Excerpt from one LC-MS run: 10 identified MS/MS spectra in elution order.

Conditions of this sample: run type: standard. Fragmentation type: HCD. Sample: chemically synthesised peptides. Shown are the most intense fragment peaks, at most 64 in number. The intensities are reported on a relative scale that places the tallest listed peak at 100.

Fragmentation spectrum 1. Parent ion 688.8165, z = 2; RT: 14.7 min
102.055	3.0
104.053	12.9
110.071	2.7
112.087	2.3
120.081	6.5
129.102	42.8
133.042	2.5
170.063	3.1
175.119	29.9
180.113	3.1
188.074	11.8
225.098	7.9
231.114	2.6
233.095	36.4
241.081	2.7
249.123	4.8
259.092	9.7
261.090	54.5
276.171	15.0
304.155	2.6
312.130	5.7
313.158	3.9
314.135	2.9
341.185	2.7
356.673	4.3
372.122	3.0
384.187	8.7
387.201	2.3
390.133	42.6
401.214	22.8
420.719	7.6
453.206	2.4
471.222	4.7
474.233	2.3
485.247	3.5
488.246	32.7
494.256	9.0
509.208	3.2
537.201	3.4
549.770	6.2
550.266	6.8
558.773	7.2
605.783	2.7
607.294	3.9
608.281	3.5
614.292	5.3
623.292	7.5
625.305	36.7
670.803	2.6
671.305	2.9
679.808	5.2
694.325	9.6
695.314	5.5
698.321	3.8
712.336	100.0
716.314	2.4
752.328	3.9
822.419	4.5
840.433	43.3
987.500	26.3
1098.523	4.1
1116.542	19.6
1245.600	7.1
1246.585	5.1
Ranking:
1) MEEFKSHSPER (confidence 0.99)
Labelled peaks:
| m/z | ion |
|---|---|
| 712.336 | y6 |
| 261.090 | b2 |
| 840.433 | y7 |
| 390.133 | b3 |
| 625.305 | y5 |
| 233.095 | a2 |
| 488.246 | y4 |
| 175.119 | y1 |
| 987.500 | y8 |
| 401.214 | y3 |
| 1116.542 | y9 |
| 276.171 | int. FK |
| 104.053 | imm. M |
| 259.092 | int. EE |
| 694.325 | y6-H2O |
| 494.256 | y8^2+ |
| 384.187 | y3-NH3 |
| 225.098 | int. SH |
| 420.719 | y7^2+ |
| 623.292 | y10^2+ |
| 558.773 | y9^2+ |
| 550.266 | y9-NH3^2+ |
| 120.081 | imm. F |
| 549.770 | y9-H2O^2+ |
| 312.130 | int. SHS |
| 695.314 | y6-NH3 |
| 614.292 | y10-H2O^2+ |
| 679.808 | p-H2O^2+ |
| 471.222 | y4-NH3 |
| 822.419 | y7-H2O |
| 356.673 | y6^2+ |
| 1098.523 | y9-H2O |
| 752.328 | b6 |
| 607.294 | y5-H2O |
| 313.158 | y5^2+ |
| 608.281 | y5-NH3 |
| 485.247 | y8-H2O^2+ |
| 537.201 | b4 |
| 509.208 | a4 |
| 372.122 | b3-H2O |
| 102.055 | imm. E |
| 314.135 | int. SPE |
| 241.081 | int. EE-H2O |
| 110.071 | imm. H |
| 112.087 | imm. R-NH3 |

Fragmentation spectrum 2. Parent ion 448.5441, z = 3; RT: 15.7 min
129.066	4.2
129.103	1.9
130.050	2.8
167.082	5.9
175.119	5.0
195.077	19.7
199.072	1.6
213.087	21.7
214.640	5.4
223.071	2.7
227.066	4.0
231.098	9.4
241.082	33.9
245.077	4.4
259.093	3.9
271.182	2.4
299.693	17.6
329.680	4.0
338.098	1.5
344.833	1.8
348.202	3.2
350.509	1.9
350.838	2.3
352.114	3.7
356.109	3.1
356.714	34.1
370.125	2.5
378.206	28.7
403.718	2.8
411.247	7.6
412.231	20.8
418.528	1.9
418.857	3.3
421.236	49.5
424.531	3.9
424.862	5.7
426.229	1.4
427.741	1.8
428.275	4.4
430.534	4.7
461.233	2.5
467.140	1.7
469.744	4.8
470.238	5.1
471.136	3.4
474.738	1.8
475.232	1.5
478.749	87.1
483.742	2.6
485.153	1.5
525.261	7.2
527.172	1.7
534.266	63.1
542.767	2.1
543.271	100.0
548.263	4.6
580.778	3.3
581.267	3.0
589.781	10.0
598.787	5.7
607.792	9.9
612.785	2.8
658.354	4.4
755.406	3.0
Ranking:
1) EEEDENGLPRR (confidence 0.99)
Labelled peaks:
| m/z | ion |
|---|---|
| 543.271 | y9^2+ |
| 478.749 | y8^2+ |
| 534.266 | y9-H2O^2+ |
| 421.236 | y7^2+ |
| 356.714 | y6^2+ |
| 241.082 | b2-H2O |
| 412.231 | y7-H2O^2+ |
| 299.693 | y5^2+ |
| 607.792 | y10^2+ |
| 231.098 | a2 |
| 411.247 | y3-NH3 |
| 598.787 | y10-H2O^2+ |
| 214.640 | y3^2+ |
| 470.238 | y8-NH3^2+ |
| 175.119 | y1 |
| 469.744 | y8-H2O^2+ |
| 245.077 | int. ED |
| 428.275 | y3 |
| 227.066 | int. ED-H2O |
| 259.093 | b2 |
| 348.202 | y6-NH3^2+ |
| 370.125 | b3-H2O |
| 271.182 | y4^2+ |
| 485.153 | b4-H2O |

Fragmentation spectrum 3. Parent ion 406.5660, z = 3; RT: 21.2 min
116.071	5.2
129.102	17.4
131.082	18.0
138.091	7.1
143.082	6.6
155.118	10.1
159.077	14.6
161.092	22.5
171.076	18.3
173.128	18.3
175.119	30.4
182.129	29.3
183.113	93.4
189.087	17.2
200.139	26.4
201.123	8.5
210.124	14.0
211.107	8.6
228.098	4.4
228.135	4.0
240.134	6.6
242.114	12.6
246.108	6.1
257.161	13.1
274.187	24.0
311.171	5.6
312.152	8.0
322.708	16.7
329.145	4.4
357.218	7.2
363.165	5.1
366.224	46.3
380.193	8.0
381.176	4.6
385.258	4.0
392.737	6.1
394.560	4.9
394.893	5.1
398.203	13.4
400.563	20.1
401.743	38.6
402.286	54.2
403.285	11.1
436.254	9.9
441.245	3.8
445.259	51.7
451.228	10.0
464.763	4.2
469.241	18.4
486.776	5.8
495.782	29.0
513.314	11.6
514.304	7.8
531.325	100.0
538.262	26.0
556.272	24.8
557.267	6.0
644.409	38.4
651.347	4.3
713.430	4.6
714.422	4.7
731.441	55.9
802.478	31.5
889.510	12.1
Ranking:
1) QVTSASLEKVR (confidence 0.99)
Labelled peaks:
| m/z | ion |
|---|---|
| 531.325 | y4 |
| 183.113 | int. VT-H2O |
| 731.441 | y6 |
| 402.286 | y3 |
| 445.259 | y8^2+ |
| 366.224 | y6^2+ |
| 401.743 | y7^2+ |
| 644.409 | y5 |
| 802.478 | y7 |
| 175.119 | y1 |
| 495.782 | y9^2+ |
| 200.139 | a2 |
| 556.272 | b6-H2O |
| 274.187 | y2 |
| 161.092 | int. TS-CO |
| 400.563 | p-H2O^3+ |
| 469.241 | b5-H2O |
| 171.076 | int. TS-H2O |
| 173.128 | int. VT-CO |
| 131.082 | int. SA-CO |
| 189.087 | int. TS |
| 322.708 | y5^2+ |
| 159.077 | int. SA |
| 210.124 | b2-H2O |
| 398.203 | b4-H2O |
| 257.161 | y2-NH3 |
| 889.510 | y8 |
| 513.314 | y4-H2O |
| 436.254 | y8-H2O^2+ |
| 211.107 | b2-NH3 |
| 201.123 | int. VT |
| 312.152 | b3-NH3 |
| 357.218 | y6-H2O^2+ |
| 392.737 | y7-H2O^2+ |
| 246.108 | int. SAS |
| 486.776 | y9-H2O^2+ |
| 311.171 | b3-H2O |
| 713.430 | y6-H2O |
| 228.098 | int. SAS-H2O |
| 385.258 | y3-NH3 |
| 228.135 | b2 |

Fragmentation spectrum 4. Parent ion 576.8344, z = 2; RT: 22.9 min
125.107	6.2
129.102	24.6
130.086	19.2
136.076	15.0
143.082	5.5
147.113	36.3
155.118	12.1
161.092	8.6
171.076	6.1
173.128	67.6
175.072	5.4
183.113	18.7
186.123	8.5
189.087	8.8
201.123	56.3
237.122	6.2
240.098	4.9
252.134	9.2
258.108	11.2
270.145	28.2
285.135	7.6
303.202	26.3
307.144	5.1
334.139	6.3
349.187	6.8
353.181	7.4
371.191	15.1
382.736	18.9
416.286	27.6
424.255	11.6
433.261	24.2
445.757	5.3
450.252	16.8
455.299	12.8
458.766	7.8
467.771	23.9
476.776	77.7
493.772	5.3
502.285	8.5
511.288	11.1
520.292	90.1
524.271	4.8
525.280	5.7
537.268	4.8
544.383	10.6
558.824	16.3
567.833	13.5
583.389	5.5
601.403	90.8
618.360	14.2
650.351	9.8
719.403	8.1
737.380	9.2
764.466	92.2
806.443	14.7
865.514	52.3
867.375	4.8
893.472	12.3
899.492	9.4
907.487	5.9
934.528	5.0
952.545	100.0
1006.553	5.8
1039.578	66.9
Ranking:
1) LSSTYGKIGVK (confidence 0.99)
Labelled peaks:
| m/z | ion |
|---|---|
| 952.545 | y9 |
| 764.466 | y7 |
| 601.403 | y6 |
| 520.292 | y10^2+ |
| 476.776 | y9^2+ |
| 173.128 | a2 |
| 1039.578 | y10 |
| 201.123 | b2 |
| 865.514 | y8 |
| 147.113 | y1 |
| 270.145 | b3-H2O |
| 416.286 | y4 |
| 303.202 | y3 |
| 129.102 | y1-H2O |
| 433.261 | y8^2+ |
| 467.771 | y9-H2O^2+ |
| 130.086 | y1-NH3 |
| 382.736 | y7^2+ |
| 183.113 | b2-H2O |
| 371.191 | b4-H2O |
| 136.076 | imm. Y |
| 567.833 | p-H2O^2+ |
| 424.255 | y8-H2O^2+ |
| 511.288 | y10-H2O^2+ |
| 544.383 | y5 |
| 737.380 | b7 |
| 189.087 | int. ST |
| 161.092 | int. ST-CO |
| 186.123 | int. GK |
| 349.187 | int. YGK |
| 171.076 | int. ST-H2O |
| 907.487 | b9 |
| 1006.553 | b10 |
| 175.072 | int. SS |
| 934.528 | y9-H2O |

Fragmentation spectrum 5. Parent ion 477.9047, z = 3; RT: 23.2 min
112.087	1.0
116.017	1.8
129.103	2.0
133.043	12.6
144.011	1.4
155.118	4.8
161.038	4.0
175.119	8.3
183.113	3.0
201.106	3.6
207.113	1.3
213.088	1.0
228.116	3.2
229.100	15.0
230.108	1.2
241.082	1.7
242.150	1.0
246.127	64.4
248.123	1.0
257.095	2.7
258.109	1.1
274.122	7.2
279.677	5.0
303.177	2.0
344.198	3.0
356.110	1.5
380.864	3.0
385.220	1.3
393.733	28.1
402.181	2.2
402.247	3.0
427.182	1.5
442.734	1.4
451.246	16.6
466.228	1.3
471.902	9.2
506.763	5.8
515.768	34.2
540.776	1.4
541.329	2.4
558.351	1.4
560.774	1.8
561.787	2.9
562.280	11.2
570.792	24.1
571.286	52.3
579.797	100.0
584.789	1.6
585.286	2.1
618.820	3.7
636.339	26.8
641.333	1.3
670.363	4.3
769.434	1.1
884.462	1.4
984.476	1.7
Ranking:
1) C[Carbamidomethyl]LQEDVERVQR (confidence 0.99)
Labelled peaks:
| m/z | ion |
|---|---|
| 579.797 | y9^2+ |
| 246.127 | a2 |
| 571.286 | y9-NH3^2+ |
| 515.768 | y8^2+ |
| 393.733 | y6^2+ |
| 636.339 | y10^2+ |
| 570.792 | y9-H2O^2+ |
| 451.246 | y7^2+ |
| 133.043 | a1 |
| 471.902 | p-H2O^3+ |
| 175.119 | y1 |
| 274.122 | b2 |
| 506.763 | y8-H2O^2+ |
| 279.677 | y4^2+ |
| 670.363 | y5-NH3 |
| 344.198 | y5^2+ |
| 402.247 | y3 |
| 402.181 | b3 |
| 303.177 | y2 |
| 558.351 | y4 |
| 442.734 | y7-NH3^2+ |
| 884.462 | y7-NH3 |
| 385.220 | y3-NH3 |
| 258.109 | int. QE |
| 769.434 | y6-NH3 |
| 112.087 | imm. R-NH3 |
| 242.150 | int. LQ |

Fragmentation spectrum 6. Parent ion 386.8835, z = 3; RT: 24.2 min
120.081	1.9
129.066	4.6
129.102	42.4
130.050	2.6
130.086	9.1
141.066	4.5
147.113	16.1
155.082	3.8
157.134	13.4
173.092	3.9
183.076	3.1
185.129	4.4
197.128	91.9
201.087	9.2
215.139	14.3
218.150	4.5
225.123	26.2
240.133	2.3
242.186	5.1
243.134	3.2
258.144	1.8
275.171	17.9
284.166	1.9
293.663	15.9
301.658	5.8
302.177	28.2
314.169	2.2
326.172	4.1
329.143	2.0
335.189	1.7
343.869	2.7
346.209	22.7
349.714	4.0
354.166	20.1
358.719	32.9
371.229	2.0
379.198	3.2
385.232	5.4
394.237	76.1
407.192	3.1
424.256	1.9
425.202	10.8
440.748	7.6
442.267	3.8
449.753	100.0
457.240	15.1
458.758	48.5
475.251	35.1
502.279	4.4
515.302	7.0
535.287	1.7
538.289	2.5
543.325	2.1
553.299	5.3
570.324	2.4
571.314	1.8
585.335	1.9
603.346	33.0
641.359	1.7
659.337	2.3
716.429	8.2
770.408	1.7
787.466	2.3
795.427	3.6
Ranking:
1) ELEALKEAGAK (confidence 0.99)
Labelled peaks:
| m/z | ion |
|---|---|
| 449.753 | y9-H2O^2+ |
| 394.237 | y8^2+ |
| 458.758 | y9^2+ |
| 129.102 | y1-H2O |
| 475.251 | y5 |
| 603.346 | y6 |
| 358.719 | y7^2+ |
| 302.177 | y6^2+ |
| 225.123 | b2-H2O |
| 346.209 | y4 |
| 354.166 | b3-H2O |
| 275.171 | y3 |
| 147.113 | y1 |
| 293.663 | y6-NH3^2+ |
| 457.240 | y5-H2O |
| 215.139 | a2 |
| 157.134 | int. AL-CO |
| 425.202 | b4-H2O |
| 201.087 | int. EA |
| 130.086 | y1-NH3 |
| 716.429 | y7 |
| 515.302 | y10^2+ |
| 385.232 | y8-H2O^2+ |
| 242.186 | int. LK |
| 129.066 | int. AG |
| 218.150 | y2 |
| 185.129 | int. AL |
| 349.714 | y7-H2O^2+ |
| 173.092 | int. EA-CO |
| 442.267 | int. EALK |
| 795.427 | b7-H2O |
| 243.134 | b2 |
| 183.076 | int. EA-H2O |
| 343.869 | y10^3+ |
| 538.289 | b5-H2O |
| 787.466 | y8 |
| 314.169 | int. LEA |
| 329.143 | int. EAGA |
| 371.229 | int. LKE |
| 585.335 | y6-H2O |
| 258.144 | y3-NH3 |

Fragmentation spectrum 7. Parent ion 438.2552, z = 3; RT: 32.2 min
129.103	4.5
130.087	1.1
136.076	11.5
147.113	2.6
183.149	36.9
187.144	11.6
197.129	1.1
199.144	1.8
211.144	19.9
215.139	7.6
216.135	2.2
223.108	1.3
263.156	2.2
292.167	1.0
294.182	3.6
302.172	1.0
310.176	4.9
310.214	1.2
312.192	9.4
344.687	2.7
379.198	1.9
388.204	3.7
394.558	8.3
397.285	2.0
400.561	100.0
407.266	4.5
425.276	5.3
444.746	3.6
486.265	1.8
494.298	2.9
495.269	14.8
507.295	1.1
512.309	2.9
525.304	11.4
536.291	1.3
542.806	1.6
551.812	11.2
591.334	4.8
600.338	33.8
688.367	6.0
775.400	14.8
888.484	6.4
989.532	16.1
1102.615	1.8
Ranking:
1) IPITISYSKYK (confidence 0.99)
Labelled peaks:
| m/z | ion |
|---|---|
| 400.561 | y10^3+ |
| 183.149 | a2 |
| 600.338 | y10^2+ |
| 211.144 | b2 |
| 989.532 | y8 |
| 775.400 | y6 |
| 495.269 | y8^2+ |
| 187.144 | int. IT-CO |
| 136.076 | imm. Y |
| 525.304 | y4 |
| 551.812 | y9^2+ |
| 312.192 | int. PIT |
| 215.139 | int. IT |
| 888.484 | y7 |
| 688.367 | y5 |
| 425.276 | b4 |
| 310.176 | y2 |
| 591.334 | y10-H2O^2+ |
| 129.103 | y1-H2O |
| 407.266 | b4-H2O |
| 388.204 | y6^2+ |
| 444.746 | y7^2+ |
| 294.182 | int. PIT-H2O |
| 512.309 | int. PITIS |
| 344.687 | y5^2+ |
| 147.113 | y1 |
| 263.156 | y4^2+ |
| 216.135 | int. SK |
| 397.285 | a4 |
| 379.198 | y6-H2O^2+ |
| 1102.615 | y9 |
| 486.265 | y8-H2O^2+ |
| 542.806 | y9-H2O^2+ |
| 130.087 | y1-NH3 |
| 507.295 | y4-H2O |
| 197.129 | int. IT-H2O |
| 302.172 | int. TIS |
| 292.167 | y2-H2O |

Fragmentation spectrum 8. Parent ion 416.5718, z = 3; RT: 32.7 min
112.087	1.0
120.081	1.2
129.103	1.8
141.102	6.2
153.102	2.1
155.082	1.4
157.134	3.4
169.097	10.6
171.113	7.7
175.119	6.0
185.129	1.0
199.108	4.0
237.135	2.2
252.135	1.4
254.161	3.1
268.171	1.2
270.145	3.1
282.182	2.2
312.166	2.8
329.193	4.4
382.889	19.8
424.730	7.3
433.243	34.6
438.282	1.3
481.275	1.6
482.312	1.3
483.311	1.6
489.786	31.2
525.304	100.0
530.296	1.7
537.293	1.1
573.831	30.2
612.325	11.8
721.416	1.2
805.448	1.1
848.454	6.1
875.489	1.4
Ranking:
1) TPALPRPWPGR (confidence 0.99)
Labelled peaks:
| m/z | ion |
|---|---|
| 525.304 | y9^2+ |
| 433.243 | y7^2+ |
| 489.786 | y8^2+ |
| 573.831 | y10^2+ |
| 382.889 | y10^3+ |
| 612.325 | y5 |
| 169.097 | int. PA |
| 171.113 | a2 |
| 424.730 | y7-NH3^2+ |
| 141.102 | int. PA-CO |
| 848.454 | y7-NH3 |
| 175.119 | y1 |
| 329.193 | y3 |
| 199.108 | b2 |
| 157.134 | int. AL-CO |
| 254.161 | int. PR |
| 270.145 | b3 |
| 312.166 | y3-NH3 |
| 282.182 | int. PAL |
| 481.275 | y8-NH3^2+ |
| 155.082 | int. PG |
| 252.135 | b3-H2O |
| 438.282 | int. ALPR |
| 537.293 | b10^2+ |
| 185.129 | int. AL |
| 112.087 | imm. R-NH3 |

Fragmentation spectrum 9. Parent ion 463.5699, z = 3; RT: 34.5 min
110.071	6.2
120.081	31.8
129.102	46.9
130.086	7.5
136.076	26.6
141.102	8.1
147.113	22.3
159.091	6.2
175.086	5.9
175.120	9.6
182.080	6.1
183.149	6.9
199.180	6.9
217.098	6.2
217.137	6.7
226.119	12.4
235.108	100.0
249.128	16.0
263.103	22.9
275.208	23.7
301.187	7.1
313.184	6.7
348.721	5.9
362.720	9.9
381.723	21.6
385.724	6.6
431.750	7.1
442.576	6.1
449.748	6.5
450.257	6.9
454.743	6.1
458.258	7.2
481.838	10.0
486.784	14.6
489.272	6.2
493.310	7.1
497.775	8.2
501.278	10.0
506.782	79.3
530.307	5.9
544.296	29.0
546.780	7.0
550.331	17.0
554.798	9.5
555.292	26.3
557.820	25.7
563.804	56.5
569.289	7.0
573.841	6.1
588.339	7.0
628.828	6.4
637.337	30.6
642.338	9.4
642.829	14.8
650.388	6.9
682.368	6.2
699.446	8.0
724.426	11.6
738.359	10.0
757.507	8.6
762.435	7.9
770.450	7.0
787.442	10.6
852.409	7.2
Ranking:
1) DFNPQHFLDKK (confidence 0.99)
Labelled peaks:
| m/z | ion |
|---|---|
| 235.108 | a2 |
| 506.782 | y8^2+ |
| 563.804 | y9^2+ |
| 129.102 | y1-H2O |
| 120.081 | imm. F |
| 637.337 | y10^2+ |
| 555.292 | y9-NH3^2+ |
| 275.208 | y2 |
| 263.103 | b2 |
| 147.113 | y1 |
| 226.119 | int. PQ |
| 787.442 | y6 |
| 738.359 | int. PQHFLD |
| 554.798 | y9-H2O^2+ |
| 497.775 | y8-H2O^2+ |
| 130.086 | y1-NH3 |
| 458.258 | y7^2+ |
| 650.388 | y5 |
| 628.828 | y10-NH3^2+ |
| 110.071 | imm. H |

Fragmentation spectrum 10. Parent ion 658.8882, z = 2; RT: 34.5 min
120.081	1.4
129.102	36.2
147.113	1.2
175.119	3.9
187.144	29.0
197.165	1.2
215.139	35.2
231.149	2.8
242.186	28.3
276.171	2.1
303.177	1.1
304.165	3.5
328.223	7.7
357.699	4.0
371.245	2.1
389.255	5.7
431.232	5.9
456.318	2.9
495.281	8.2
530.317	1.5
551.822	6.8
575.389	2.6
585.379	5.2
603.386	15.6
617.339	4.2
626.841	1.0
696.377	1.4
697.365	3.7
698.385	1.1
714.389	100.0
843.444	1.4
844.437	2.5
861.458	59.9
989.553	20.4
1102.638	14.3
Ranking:
1) TILKFPSVQQR (confidence 0.99)
Labelled peaks:
| m/z | ion |
|---|---|
| 714.389 | y6 |
| 861.458 | y7 |
| 215.139 | b2 |
| 187.144 | a2 |
| 242.186 | int. LK |
| 989.553 | y8 |
| 603.386 | b5 |
| 1102.638 | y9 |
| 495.281 | y8^2+ |
| 328.223 | b3 |
| 551.822 | y9^2+ |
| 431.232 | y3 |
| 389.255 | int. LKF |
| 585.379 | b5-H2O |
| 617.339 | y5 |
| 357.699 | y6^2+ |
| 175.119 | y1 |
| 697.365 | y6-NH3 |
| 456.318 | b4 |
| 575.389 | a5 |
| 844.437 | y7-NH3 |
| 276.171 | int. KF |
| 120.081 | imm. F |
| 843.444 | y7-H2O |
| 696.377 | y6-H2O |
| 303.177 | y2 |